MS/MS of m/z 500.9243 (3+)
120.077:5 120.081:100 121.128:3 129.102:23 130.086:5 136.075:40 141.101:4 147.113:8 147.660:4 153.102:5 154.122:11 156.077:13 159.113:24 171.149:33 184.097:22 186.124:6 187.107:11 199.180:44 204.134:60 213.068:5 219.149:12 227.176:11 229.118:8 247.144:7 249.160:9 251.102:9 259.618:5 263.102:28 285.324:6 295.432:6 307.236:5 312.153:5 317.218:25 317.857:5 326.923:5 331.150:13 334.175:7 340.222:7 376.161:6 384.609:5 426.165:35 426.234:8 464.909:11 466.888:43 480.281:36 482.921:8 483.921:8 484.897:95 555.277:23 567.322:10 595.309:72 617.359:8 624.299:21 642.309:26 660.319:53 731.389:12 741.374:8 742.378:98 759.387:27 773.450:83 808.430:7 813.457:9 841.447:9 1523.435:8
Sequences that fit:
#1 KLDESSVFDYLGK	high
Mods: none
Precursor mass error: +0.2 ppm
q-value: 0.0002
Taxon: Candidatus Thiodictyon
Observed mass: 1499.751 Da
Stretches of unproven order: K1-S6
Assigned peaks:
120.077 5 ?
120.081 100 F immonium
121.128 3 ?
129.102 23 y1-H2O
130.086 5 y1-NH3
136.075 40 Y immonium
141.101 4 ?
147.113 8 y1
147.660 4 ?
153.102 5 ?
154.122 11 ?
156.077 13 ?
159.113 24 y3++
171.149 33 ?
184.097 22 ?
186.124 6 y2-H2O
187.107 11 y2-NH3
199.180 44 ?
204.134 60 y2
213.068 5 ?
219.149 12 internal VF-CO
227.176 11 ?
229.118 8 internal LD
247.144 7 internal VF
249.160 9 ?
251.102 9 ?
259.618 5 ?
263.102 28 internal FD
285.324 6 ?
295.432 6 ?
307.236 5 ?
312.153 5 ?
317.218 25 y3
317.857 5 ?
326.923 5 ?
331.150 13 ?
334.175 7 internal SVF
340.222 7 ?
376.161 6 ?
384.609 5 ?
426.165 35 internal FDY
426.234 8 ?
464.909 11 ?
466.888 43 ?
480.281 36 y4
482.921 8 ?
483.921 8 ?
484.897 95 ?
555.277 23 b5-H2O
567.322 10 ?
595.309 72 y5
617.359 8 ?
624.299 21 ?
642.309 26 b6-H2O
660.319 53 b6
731.389 12 a7
741.374 8 b7-H2O
742.378 98 y6
759.387 27 b7
773.450 83 ?
808.430 7 ?
813.457 9 ?
841.447 9 y7
1523.435 8 ?

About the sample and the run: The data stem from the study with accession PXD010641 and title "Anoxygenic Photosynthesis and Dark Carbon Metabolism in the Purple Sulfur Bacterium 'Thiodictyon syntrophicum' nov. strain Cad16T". Sample from Candidatus Thiodictyon syntrophicum str. Cad16. Conditions of this sample: strain: Cad16T; genome: GCA_002813775.1; material: cells from in situ dialysis bag culture; medium: autotrophic Pfennig's medium II; setting: Lake Cadagno chemocline, in situ. Proteolytic enzyme: trypsin. Setup: Q Exactive, HCD.